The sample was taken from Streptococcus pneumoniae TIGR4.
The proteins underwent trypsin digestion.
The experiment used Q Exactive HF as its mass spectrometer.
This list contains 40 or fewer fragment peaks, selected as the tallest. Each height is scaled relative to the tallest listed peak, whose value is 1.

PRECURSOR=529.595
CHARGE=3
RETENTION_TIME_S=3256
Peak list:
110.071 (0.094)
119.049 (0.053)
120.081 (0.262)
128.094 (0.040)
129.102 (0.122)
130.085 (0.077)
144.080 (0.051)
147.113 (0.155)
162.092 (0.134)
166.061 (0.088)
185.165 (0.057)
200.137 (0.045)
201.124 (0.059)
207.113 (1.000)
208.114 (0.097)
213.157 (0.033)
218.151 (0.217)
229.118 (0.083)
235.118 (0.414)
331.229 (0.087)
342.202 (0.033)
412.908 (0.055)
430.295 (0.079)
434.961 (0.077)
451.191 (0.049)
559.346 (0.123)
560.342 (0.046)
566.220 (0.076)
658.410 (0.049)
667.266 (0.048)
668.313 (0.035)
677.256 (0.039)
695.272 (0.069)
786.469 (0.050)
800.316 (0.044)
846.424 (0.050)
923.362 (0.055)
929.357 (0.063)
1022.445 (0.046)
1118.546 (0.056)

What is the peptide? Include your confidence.
- SFPHTDDEVEVIAK (confidence 0.99)

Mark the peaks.
207.113 a2+ | 235.118 b4++ | 120.081 immonium F | 218.151 y2+ | 147.113 y1+ | 559.346 y5+ | 129.102 y1-H2O+ | 110.071 immonium H | 331.229 y3+ | 229.118 EV internal | 430.295 y4+ | 130.085 y1-NH3+ | 566.220 PHTDD internal | 929.357 b8+ | 201.124 y2-NH3+ | 185.165 VI-CO internal | 1118.546 y10+ | 658.410 y6+ | 451.191 PHTD internal | 667.266 b6-H2O+ | 200.137 y2-H2O+ | 800.316 b7+ | 668.313 y12-NH3++ | 213.157 VI internal | 342.202 EVI internal

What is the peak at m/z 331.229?
Identity of m/z 331.229: y3+ - the last 3 residues (IAK), charge 1+.